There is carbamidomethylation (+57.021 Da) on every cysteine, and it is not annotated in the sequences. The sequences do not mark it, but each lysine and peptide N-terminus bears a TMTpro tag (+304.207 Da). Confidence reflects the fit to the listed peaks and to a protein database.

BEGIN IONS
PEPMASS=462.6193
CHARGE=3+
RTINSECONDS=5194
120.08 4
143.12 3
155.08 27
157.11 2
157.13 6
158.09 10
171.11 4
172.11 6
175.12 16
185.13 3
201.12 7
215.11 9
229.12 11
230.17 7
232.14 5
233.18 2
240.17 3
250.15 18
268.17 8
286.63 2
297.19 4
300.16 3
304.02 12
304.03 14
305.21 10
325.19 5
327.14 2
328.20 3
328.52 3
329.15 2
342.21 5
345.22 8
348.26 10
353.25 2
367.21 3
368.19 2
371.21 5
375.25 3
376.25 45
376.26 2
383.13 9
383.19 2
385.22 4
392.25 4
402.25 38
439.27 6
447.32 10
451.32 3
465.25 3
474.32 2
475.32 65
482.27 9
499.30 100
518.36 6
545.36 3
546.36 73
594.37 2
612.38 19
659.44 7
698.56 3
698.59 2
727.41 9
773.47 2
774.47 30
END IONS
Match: AVAIDLPGLGR
Match probability: 99%
Also possible: -
Calculated monoisotopic mass: 1384.8363 Da
Precursor error: -0.2 ppm
Explained intensity: 83%
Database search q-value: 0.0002
Protein match: Putative protein-lysine deacylase ABHD14B (Abhd14b, Q6DGG1)
Residues: 64-74
Species: Rattus norvegicus
Neutral mass: 1384.836 Da
Residues whose order the peaks leave open: none
What each peak is: internal VA-CO = 143.12, internal PG = 155.08, y1-H2O = 157.11, internal AI-CO = 157.13, y1-NH3 = 158.09, internal VA = 171.11, y1 = 175.12, internal AI = 185.13, internal ID-CO = 201.12, y2-NH3 = 215.11, internal ID = 229.12, y2 = 232.14, y5²⁺ = 250.15, internal LPG = 268.17, internal AID = 300.16, intact tag = 305.21, internal PGLG = 325.19, y3-NH3 = 328.20, y3 = 345.22, a1 = 348.26, b1 = 376.25, internal DLPG = 383.19, y4-NH3 = 385.22, y4 = 402.25, a2 = 447.32, b2 = 475.32, y5-NH3 = 482.27, y5 = 499.30, a3 = 518.36, b3 = 546.36, y6 = 612.38, b4 = 659.44, y7 = 727.41, b5 = 774.47

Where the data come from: The sample was prepared from Rattus norvegicus. The sample: strain: Wistar (RjHan:WI), male; material: liver; fraction: 2. Proteolysis: trypsin. Acquired on Q Exactive HF with HCD.